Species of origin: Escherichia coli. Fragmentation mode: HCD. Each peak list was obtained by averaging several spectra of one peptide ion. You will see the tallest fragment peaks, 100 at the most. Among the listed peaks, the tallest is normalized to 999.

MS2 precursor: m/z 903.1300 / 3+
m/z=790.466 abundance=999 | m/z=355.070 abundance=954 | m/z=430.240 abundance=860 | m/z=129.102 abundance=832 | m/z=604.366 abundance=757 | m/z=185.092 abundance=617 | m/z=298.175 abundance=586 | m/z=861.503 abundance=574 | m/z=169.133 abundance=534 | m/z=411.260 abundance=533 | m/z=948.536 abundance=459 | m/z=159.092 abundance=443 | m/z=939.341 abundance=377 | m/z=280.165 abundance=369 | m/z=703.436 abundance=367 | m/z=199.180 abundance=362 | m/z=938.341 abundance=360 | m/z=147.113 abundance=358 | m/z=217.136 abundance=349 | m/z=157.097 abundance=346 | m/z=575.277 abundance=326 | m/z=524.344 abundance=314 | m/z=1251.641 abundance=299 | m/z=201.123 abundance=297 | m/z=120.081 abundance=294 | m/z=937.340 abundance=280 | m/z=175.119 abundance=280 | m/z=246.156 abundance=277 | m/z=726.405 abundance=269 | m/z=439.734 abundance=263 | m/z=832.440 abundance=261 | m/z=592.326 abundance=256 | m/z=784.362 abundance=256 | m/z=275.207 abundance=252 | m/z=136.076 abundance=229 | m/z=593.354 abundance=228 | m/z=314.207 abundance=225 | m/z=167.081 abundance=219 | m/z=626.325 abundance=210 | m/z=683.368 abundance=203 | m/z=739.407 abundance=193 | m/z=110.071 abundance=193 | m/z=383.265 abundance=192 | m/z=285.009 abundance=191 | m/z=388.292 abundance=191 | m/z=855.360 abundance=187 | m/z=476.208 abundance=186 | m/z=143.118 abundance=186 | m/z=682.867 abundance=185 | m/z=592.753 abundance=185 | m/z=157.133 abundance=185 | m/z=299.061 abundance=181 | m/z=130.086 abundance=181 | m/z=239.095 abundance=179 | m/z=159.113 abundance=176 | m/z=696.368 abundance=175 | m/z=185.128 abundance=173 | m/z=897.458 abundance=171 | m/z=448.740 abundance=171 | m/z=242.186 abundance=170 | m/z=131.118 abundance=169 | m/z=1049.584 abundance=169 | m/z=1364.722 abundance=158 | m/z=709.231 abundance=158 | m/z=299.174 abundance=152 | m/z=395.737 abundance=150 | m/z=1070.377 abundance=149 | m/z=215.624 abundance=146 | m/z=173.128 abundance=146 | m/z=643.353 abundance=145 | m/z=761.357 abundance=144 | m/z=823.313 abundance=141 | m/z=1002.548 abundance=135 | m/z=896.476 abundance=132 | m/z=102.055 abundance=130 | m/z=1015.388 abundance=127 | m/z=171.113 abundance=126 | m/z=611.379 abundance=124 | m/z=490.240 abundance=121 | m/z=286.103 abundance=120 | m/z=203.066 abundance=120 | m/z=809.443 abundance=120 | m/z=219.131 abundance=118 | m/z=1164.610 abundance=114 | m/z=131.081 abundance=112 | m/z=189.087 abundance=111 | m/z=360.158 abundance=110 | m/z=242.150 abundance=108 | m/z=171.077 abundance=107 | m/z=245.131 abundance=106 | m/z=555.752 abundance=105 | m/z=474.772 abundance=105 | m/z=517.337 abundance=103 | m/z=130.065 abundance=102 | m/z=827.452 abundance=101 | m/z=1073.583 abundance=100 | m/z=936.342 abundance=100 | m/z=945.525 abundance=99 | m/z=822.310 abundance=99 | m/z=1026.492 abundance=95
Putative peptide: QSQRC[+57.0215]VM[+15.9949]PNIILSDTSASVSELKK
Estimated confidence: 0.99
Elemental formula: C112H195N33O40S2
Monoisotopic mass: 2706.3681 Da
Share of listed intensity explained: 30%
Matched peaks:
790.466  y7
129.102  y1-H2O
604.366  y5
861.503  y8
948.536  y9
703.436  y6
147.113  y1
1251.641  y12
275.207  y2
314.207  int ILS
626.325  y12++
683.368  y13++ 13C
739.407  y14++
388.292  y3
682.867  y13++
130.086  y1-NH3
897.458  prec-NH3+++
1049.584  y10
1364.722  y13
395.737  y7++
102.055  immonium E
1164.610  y11
474.772  y9++
517.337  y4